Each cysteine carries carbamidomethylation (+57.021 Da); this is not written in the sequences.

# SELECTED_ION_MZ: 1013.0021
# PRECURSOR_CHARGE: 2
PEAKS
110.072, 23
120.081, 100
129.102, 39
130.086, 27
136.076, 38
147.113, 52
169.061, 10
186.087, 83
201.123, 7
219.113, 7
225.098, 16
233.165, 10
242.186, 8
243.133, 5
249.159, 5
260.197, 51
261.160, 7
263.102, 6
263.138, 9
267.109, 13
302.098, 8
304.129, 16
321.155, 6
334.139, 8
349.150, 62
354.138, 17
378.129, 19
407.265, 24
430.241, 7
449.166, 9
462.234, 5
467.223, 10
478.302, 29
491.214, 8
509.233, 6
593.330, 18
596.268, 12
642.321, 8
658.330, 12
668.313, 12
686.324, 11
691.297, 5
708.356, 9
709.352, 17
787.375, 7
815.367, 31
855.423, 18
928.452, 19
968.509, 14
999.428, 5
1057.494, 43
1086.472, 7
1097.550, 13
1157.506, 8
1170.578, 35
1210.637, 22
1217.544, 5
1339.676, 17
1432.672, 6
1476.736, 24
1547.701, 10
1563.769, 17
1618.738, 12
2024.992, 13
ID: ANYLSHELELFDDAFLK
Confidence: 0.99
Close rivals: none
Molecular formula: C94H137N21O29 | Precursor error: +0.3 ppm | Bonds covered: 15 of 16 | Precursor neutral mass: 2023.990 Da | Order not shown by the fragments: A1-N2
Annotation: 147.113 (y1 +K) | 260.197 (y2 +L) | 407.265 (y3 +F) | 478.302 (y4 +A) | 593.330 (y5 +D) | 708.356 (y6 +D) | 855.423 (y7 +F) | 968.509 (y8 +L) | 1097.550 (y9 +E) | 1210.637 (y10 +L) | 1339.676 (y11 +E) | 1476.736 (y12 +H) | 1563.769 (y13 +S) | 186.087 (b2 +AN) | 349.150 (b3 +Y) | 462.234 (b4 +L) | 686.324 (b6 +SH) | 815.367 (b7 +E) | 928.452 (b8 +L) | 1057.494 (b9 +E) | 1170.578 (b10 +L) | 1432.672 (b12 +FD) | 1547.701 (b13 +D) | 1618.738 (b14 +A) | 129.102 (y1-H2O) | 130.086 (y1-NH3) | 242.186 (y2-H2O) | 169.061 (b2-NH3) | 668.313 (b6-H2O) | 321.155 (a3) | 658.330 (a6) | 787.375 (a7) | 2024.992 (precursor) | 201.123 (internal LS) | 219.113 (internal AF) | 225.098 (internal SH) | 233.165 (internal LF-CO) | 243.133 (internal EL) | 261.160 (internal LF) | 263.102 (internal FD) | 267.109 (internal HE) | 302.098 (internal DDA) | 334.139 (internal DAF) | 354.138 (internal SHE) | 378.129 (internal FDD) | 449.166 (internal FDDA) | 467.223 (internal LSHE) | 491.214 (internal LFDD) | 509.233 (internal HELE) | 110.072 (immonium H) | 120.081 (immonium F) | 136.076 (immonium Y)

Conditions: The study's record names Spodoptera frugiperda and Trichoplusia ni. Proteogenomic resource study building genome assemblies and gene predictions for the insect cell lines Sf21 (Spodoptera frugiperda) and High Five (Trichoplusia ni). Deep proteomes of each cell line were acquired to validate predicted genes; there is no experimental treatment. Experimental condition: strain: Sf21; material: cells; extract: tryptic peptides, high pH reversed-phase prefractionated; method: MaxQuant Andromeda peak list, HCD FTMS. Digestion of the proteins employed trypsin. Charge deconvolution was applied to those fragments whose charge was readable.